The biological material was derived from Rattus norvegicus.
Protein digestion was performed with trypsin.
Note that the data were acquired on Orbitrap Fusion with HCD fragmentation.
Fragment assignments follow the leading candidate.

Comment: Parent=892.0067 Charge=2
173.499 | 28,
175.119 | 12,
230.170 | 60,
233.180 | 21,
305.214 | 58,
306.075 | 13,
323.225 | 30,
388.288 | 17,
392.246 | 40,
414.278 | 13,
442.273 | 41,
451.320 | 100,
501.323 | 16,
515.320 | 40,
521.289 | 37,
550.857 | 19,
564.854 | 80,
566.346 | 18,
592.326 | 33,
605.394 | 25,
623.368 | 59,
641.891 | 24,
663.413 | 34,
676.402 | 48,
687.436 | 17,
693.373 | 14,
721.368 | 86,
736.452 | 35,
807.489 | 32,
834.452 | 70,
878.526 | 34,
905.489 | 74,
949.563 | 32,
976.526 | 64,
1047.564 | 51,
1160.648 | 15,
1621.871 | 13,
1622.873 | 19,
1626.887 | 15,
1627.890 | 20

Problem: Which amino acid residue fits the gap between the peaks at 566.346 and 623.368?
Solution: Peak-to-peak difference 57.022; matches glycine (G), residue mass 57.021.

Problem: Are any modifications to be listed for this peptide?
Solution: Yes, modified as follows: a TMTpro tag on the N-terminus and a TMTpro tag on K12.

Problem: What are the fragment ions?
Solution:
  451.320 y1
  721.368 b4
  905.489 b6
  834.452 b5
  976.526 b7
  623.368 y3
  305.214 intact tag
  1047.564 b8
  392.246 b1
  521.289 b2
  736.452 y4
  878.526 y6
  592.326 b3
  949.563 y7
  807.489 y5
  566.346 y2
  1160.648 b9
  693.373 a4

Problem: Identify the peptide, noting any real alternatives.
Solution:
1. [TMTpro]-SEAELAAALGDK[TMTpro] (almost certain)

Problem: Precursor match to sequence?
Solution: A theoretical m/z of 892.0083 puts the error at -1.8 ppm.

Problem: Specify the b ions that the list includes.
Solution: b1, b2, b3, b4, b5, b6, b7, b8 and b9.